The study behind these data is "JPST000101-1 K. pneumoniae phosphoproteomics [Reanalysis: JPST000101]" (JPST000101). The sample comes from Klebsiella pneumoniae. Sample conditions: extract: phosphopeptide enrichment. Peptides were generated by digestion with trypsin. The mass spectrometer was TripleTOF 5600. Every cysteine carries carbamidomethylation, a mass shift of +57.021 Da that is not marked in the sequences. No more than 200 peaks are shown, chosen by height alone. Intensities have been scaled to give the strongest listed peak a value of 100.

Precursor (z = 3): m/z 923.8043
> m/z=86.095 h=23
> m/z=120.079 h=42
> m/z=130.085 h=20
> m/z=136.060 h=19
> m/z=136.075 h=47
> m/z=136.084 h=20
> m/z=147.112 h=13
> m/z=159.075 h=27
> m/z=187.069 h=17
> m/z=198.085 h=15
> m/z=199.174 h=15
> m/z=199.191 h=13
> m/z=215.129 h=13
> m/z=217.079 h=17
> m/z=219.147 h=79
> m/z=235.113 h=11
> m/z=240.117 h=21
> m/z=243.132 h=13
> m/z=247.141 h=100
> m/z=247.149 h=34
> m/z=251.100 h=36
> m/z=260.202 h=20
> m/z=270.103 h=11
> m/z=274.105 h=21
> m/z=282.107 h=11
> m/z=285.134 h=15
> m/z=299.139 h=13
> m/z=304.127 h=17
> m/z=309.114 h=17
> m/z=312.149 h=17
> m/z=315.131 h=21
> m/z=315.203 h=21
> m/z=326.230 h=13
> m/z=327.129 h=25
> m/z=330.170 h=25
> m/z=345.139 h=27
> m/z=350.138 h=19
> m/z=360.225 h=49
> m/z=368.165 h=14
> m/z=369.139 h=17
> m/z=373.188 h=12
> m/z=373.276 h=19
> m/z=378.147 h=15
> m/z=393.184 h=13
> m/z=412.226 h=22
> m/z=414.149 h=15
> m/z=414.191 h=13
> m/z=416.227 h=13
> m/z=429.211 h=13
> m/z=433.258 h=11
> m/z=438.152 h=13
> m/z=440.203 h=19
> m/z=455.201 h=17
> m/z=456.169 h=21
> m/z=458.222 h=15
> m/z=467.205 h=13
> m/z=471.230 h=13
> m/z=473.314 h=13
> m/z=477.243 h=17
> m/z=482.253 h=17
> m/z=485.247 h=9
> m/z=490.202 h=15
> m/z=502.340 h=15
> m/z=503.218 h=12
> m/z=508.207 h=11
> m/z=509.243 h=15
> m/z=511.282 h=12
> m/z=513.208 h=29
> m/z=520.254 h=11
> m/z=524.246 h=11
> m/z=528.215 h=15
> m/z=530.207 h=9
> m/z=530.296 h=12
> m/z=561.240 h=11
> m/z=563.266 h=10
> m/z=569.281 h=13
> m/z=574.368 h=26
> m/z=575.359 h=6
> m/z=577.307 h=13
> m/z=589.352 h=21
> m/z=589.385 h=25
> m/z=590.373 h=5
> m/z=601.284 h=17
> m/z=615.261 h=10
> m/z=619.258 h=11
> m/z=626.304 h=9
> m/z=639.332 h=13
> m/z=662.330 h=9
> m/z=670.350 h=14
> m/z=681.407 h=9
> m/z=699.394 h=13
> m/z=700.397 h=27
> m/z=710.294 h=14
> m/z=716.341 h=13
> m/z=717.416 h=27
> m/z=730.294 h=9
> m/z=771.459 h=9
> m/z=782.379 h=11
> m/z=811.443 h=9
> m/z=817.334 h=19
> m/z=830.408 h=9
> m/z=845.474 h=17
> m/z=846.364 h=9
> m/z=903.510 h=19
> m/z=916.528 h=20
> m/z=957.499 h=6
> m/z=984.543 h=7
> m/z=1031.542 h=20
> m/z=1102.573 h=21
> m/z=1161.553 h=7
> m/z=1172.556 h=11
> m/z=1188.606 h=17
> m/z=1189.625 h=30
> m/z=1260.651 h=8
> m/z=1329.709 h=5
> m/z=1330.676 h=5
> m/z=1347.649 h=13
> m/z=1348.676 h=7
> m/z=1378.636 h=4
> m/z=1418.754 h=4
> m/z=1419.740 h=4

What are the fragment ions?
247.141 (b2), 219.147 (a2), 360.225 (b3), 136.075 (imm. Y), 120.079 (imm. F), 1189.625 (y11), 345.139 (internal QSE), 700.397 (b7-H2O), 717.416 (y6), 574.368 (b5), 327.129 (internal QSE-H2O), 86.095 (imm. L/I), 274.105 (internal SAD), 315.131 (internal DAQ), 589.352 (y5), 1102.573 (y10), 130.085 (y1-NH3), 916.528 (y8), 260.202 (y2), 1031.542 (y9), 373.276 (y3), 350.138 (internal ADY), 903.510 (b9), 845.474 (y7), 1188.606 (b12), 458.222 (internal QSEL), 699.394 (y6-H2O), 1347.649 (y13), 147.112 (y1), 473.314 (b4), 782.379 (y15-H2O²⁺), 1260.651 (y12), 984.543 (b10-H2O)

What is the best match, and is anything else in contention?
1) FVLLTSGANVADYASASADAQQSELLK, very high, 99%

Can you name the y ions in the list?
y1, y2, y3, y5, y6, y7, y8, y9, y10, y11, y12 and y13.

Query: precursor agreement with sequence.
The calculated m/z is 923.8029, so the error is +1.5 ppm.

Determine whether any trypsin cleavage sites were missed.
None present.

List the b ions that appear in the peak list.
b2, b3, b4, b5, b9 and b12.